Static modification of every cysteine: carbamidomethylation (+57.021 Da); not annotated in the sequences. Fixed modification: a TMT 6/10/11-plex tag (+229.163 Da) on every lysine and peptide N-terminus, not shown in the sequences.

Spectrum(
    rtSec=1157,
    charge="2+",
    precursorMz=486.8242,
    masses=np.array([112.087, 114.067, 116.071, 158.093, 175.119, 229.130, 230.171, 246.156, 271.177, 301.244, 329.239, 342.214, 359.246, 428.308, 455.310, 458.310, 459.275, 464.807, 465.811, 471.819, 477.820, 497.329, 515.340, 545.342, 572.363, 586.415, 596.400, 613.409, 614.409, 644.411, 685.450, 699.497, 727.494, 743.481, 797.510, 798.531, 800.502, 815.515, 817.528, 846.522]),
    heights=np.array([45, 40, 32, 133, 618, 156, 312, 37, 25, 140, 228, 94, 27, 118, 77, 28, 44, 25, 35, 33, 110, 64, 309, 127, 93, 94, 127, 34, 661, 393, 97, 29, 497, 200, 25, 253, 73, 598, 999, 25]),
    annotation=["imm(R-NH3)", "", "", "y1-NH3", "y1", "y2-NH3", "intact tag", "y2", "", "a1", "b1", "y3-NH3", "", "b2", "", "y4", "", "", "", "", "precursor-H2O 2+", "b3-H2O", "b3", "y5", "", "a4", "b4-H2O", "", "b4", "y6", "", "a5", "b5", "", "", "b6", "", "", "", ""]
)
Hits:
1. VVSVLAR, probability 98%
Mods: only the fixed ones
Monoisotopic mass: 971.6331 Da
Mass error: +0.8 ppm
Bonds covered: 6 of 6
Neutral mass: 971.634 Da
Order not shown by the fragments: none

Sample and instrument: The sample material stems from Chlamydomonas reinhardtii. Sample details: material: extracellular vesicles from culture medium. The peptides result from digestion with trypsin. Spectra from Orbitrap Fusion, fragmentation method HCD.